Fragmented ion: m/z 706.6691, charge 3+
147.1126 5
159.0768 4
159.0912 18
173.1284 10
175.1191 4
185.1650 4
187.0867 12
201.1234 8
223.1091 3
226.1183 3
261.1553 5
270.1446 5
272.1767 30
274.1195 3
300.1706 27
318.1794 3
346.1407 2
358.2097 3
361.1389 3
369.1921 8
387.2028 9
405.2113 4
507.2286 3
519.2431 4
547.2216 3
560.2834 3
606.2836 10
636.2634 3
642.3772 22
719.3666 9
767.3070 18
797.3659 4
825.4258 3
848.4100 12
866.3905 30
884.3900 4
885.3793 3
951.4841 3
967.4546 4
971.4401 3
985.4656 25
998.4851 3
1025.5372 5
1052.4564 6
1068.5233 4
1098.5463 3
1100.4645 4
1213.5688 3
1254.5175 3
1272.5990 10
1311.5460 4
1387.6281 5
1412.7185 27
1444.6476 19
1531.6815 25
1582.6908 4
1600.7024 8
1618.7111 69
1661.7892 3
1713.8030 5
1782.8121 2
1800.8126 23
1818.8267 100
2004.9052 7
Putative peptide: LWSLSSGDC(pam)IHELSNSGNK (prob. 0.90)
Modified residues: propionamide on C9
Elemental formula: C89H140N26O32S
Precursor error: +0.3 ppm
Matched intensity: 68%
Bond coverage: 17 of 18
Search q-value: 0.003
Precursor neutral mass: 2116.985 Da
Residues whose order the peaks leave open: S14-N15
Annotated peaks:
147.1126 5 y1
159.0768 4 ?
159.0912 18 imm. W
173.1284 10 int SL-CO
175.1191 4 ?
185.1650 4 ?
187.0867 12 ?
201.1234 8 int SL
223.1091 3 ?
226.1183 3 ?
261.1553 5 y2
270.1446 5 ?
272.1767 30 a2
274.1195 3 int WS
300.1706 27 b2
318.1794 3 y3
346.1407 2 ?
358.2097 3 ?
361.1389 3 ?
369.1921 8 b3-H2O
387.2028 9 b3
405.2113 4 y4
507.2286 3 ?
519.2431 4 ?
547.2216 3 ?
560.2834 3 ?
606.2836 10 y6
636.2634 3 ?
642.3772 22 ?
719.3666 9 y7
767.3070 18 ?
797.3659 4 ?
825.4258 3 ?
848.4100 12 y8
866.3905 30 ?
884.3900 4 ?
885.3793 3 ?
951.4841 3 ?
967.4546 4 y9-H2O
971.4401 3 ?
985.4656 25 y9
998.4851 3 ?
1025.5372 5 ?
1052.4564 6 ?
1068.5233 4 ?
1098.5463 3 y10
1100.4645 4 ?
1213.5688 3 ?
1254.5175 3 ?
1272.5990 10 y11
1311.5460 4 ?
1387.6281 5 y12
1412.7185 27 ?
1444.6476 19 y13
1531.6815 25 y14
1582.6908 4 ?
1600.7024 8 y15-H2O
1618.7111 69 y15
1661.7892 3 ?
1713.8030 5 b15
1782.8121 2 b16-H2O
1800.8126 23 b16
1818.8267 100 y17
2004.9052 7 y18

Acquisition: The biological source of the sample is Arabidopsis thaliana. Proximity labeling (TurboID) was used to identify proteins near the glutaredoxin-like protein ROXY9/CEPD in Arabidopsis roots, to understand how CEPDs activate nitrogen starvation response genes through TGA1/TGA4 transcription factors. Roots from UBQ10:HA2-TurboID-ROXY9 lines (cepd quadruple mutant background) and a UBQ10:HA2-TurboID control line, grown under full-nutrition or full-to-low nitrogen transfer regimes, were biotin-labeled in 4 independent experiments. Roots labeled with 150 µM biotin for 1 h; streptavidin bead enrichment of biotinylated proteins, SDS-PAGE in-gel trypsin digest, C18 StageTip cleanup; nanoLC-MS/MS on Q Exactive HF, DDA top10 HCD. Recorded for this sample: strain: Col-0; material: root; treatment: biotin 150 µM, 1 h; extract: streptavidin pull-down of biotinylated proteins. The digest was prepared with trypsin. The spectra were recorded on Q Exactive HF. Note that fragments of known charge are reported as if singly charged.